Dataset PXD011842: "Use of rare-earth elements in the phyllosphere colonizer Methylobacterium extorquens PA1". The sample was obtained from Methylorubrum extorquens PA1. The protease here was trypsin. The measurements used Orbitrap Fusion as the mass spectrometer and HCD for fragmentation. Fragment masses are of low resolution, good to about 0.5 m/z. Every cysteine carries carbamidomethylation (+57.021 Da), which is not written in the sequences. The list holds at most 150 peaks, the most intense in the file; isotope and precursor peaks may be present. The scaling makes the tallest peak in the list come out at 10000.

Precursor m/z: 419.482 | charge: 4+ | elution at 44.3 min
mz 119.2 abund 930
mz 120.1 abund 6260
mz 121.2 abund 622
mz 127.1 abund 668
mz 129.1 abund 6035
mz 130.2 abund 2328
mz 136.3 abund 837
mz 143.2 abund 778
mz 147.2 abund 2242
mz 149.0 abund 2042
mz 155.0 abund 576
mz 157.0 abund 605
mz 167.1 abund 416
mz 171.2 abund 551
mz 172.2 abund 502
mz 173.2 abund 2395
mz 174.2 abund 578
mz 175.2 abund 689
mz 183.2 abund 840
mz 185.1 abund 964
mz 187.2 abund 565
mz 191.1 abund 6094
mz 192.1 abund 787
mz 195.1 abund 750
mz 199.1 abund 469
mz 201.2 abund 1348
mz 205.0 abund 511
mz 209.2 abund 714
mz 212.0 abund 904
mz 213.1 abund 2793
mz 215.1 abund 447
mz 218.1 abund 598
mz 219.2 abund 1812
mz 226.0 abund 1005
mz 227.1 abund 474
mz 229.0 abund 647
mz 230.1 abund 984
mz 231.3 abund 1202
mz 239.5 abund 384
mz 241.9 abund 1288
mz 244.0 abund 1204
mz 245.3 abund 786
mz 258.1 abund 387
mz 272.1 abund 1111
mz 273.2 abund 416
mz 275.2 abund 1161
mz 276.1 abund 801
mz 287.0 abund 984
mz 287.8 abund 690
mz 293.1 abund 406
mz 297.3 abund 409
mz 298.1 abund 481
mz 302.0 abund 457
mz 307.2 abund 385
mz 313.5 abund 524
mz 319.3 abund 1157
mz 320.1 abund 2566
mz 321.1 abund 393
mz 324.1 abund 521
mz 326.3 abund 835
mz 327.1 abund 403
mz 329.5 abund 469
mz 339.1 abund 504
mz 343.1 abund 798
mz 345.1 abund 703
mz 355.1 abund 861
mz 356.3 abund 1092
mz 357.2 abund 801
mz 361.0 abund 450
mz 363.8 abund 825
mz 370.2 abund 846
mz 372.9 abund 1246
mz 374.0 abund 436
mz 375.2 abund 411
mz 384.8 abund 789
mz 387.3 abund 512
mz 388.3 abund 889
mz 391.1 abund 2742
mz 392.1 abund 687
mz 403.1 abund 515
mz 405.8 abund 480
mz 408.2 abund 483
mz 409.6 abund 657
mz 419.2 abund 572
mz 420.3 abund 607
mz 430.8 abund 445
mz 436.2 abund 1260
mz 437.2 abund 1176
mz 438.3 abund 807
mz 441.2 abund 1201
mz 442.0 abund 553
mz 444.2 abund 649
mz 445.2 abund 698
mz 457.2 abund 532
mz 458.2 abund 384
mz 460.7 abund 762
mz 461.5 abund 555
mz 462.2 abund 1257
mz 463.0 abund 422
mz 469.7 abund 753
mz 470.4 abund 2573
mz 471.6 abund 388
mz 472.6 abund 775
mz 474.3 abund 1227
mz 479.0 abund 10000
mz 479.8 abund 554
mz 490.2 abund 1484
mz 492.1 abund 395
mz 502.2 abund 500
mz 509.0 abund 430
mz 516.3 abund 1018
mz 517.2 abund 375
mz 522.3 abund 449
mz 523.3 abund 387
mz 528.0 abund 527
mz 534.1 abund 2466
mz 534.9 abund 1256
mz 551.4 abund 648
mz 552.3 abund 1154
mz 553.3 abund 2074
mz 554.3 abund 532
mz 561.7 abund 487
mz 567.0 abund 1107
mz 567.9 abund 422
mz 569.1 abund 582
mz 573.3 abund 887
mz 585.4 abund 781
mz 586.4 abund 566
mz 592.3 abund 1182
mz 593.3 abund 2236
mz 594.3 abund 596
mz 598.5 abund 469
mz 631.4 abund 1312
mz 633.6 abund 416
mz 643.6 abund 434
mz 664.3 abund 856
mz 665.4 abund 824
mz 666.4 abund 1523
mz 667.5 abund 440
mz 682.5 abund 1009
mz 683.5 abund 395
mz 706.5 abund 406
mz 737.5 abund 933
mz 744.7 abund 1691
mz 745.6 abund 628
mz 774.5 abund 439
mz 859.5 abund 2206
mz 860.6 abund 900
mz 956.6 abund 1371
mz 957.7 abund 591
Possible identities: {"AFGDVTQPDLDKLKK": "firm, 99%"}
Matched intensity: 35%
Bond coverage: 11 of 14
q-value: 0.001
From protein: Pseudouridine synthase (KEC54_21785, A0AAX3WC06)
Position in protein: 157-171
Taxon: Methylorubrum extorquens
Observed mass: 1673.899 Da
Peak annotations: y8 2+ (479.0) | immonium F (120.1) | a2 (191.1) | y1-H2O (129.1) | b4 (391.1) | y1 (147.2) | y10 2+ (593.3) | y7 (859.5) | b2 (219.2) | y6 (744.7) | b5 (490.2) | y8 (956.6) | y5 (631.4) | a5 (462.2) | y2 (275.2) | y4 (516.3) | y7 isotope (860.6) | y3 (388.3) | b6-H2O (573.3) | b4 isotope (392.1) | y6 isotope (745.6) | y8 isotope (957.7) | y4 isotope (517.2)